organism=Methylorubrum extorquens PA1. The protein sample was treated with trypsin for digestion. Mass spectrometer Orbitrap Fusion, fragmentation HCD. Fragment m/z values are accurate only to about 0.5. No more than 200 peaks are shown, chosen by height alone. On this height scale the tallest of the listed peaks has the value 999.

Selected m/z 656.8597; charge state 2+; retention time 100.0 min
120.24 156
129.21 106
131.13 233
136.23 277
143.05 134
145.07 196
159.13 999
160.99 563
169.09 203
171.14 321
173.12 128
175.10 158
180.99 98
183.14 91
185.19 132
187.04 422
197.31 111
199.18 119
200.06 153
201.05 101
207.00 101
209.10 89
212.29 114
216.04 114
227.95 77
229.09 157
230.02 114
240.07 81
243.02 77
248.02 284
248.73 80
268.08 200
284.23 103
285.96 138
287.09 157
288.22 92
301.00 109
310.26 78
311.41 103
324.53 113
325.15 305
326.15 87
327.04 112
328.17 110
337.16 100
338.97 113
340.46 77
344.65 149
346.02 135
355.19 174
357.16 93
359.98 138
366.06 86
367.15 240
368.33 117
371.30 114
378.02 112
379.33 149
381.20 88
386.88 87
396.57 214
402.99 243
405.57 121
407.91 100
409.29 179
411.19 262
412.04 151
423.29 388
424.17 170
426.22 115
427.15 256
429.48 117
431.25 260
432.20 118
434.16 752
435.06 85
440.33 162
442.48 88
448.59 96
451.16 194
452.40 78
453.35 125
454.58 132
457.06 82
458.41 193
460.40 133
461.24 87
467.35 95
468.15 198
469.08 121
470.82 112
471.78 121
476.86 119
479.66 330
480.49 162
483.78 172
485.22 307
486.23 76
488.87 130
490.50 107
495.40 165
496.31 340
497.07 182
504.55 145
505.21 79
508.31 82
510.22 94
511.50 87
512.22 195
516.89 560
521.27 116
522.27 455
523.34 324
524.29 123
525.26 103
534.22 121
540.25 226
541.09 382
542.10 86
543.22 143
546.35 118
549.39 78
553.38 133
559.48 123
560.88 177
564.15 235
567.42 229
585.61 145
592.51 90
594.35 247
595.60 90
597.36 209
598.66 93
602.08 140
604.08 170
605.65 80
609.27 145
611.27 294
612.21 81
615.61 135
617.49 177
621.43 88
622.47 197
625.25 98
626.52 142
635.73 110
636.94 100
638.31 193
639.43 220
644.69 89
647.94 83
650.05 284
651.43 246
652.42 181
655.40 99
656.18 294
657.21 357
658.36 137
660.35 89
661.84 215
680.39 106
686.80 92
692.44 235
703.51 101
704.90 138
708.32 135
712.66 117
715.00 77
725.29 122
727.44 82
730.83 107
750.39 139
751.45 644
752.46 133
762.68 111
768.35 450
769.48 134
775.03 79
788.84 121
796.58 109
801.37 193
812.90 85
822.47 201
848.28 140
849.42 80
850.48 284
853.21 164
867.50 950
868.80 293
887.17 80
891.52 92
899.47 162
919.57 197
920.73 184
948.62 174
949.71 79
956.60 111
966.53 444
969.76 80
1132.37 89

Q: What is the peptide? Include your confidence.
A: SGAPNLVEVVVSAA
Conf.: 99%

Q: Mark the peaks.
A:
- 867.50: b(9)
- 160.99: y(2)
- 522.27: b(6)-H2O
- 768.35: b(8)
- 966.53: b(10)
- 248.02: y(3)
- 427.15: b(5)
- 540.25: b(6)
- 639.43: b(7)
- 145.07: b(2)
- 769.48: b(8) 13C
- 216.04: b(3)
- 647.94: prec-H2O++